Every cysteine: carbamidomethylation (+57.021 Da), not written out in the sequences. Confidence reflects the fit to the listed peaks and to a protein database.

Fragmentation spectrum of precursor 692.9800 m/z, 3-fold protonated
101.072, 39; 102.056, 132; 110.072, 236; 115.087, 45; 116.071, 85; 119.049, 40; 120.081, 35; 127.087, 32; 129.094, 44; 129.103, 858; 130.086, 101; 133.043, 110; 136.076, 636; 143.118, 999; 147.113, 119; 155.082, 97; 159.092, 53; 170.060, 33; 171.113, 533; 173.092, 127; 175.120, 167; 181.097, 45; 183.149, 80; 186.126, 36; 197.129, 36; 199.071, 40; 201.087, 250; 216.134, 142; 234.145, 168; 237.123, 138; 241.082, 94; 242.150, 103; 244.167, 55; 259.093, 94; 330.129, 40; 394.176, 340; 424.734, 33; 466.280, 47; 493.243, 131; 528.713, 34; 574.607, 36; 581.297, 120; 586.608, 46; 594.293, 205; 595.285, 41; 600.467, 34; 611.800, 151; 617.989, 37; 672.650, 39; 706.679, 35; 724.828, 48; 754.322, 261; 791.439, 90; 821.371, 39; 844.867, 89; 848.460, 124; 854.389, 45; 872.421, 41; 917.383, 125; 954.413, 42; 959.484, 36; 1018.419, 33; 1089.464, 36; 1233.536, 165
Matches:
1. AVAEEESKGSATYCTVCSK	0.99
Mods: only the fixed ones
Formula: C84H137N23O34S2
Precursor mass error: +2.0 ppm
Bonds covered: 12 of 18
Species: Homo sapiens
Assignments:
a2: 143.12
y1-H2O: 129.10
Imm-Y: 136.08
b2: 171.11
y3: 394.18
y6: 754.32
internal AE: 201.09
y5: 594.29
y2: 234.15
y11: 1233.54
y2-H2O: 216.13
Imm-E: 102.06
y4: 493.24
internal AT: 173.09
y7: 917.38
y1: 147.11
Imm-C(cam): 133.04
b3: 242.15
y1-NH3: 130.09
internal AT-H2O: 155.08
internal EE: 259.09
internal EE-H2O: 241.08
y15-H2O^2+: 844.87
y13^2+: 724.83
internal AEE: 330.13
y9: 1089.46
internal KG: 186.13

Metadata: The analysed material came from Homo sapiens. Primary human peripheral blood mononuclear cells were activated inflammatorily, and some were further treated with dexamethasone to study proteome changes caused by inflammation and counter-regulation by the drug. This dataset holds the cytoplasmic protein fractions of stimulated cells from three donors, each measured in several parts with duplicate injections. Protease: trypsin. Spectra were acquired by HCD fragmentation.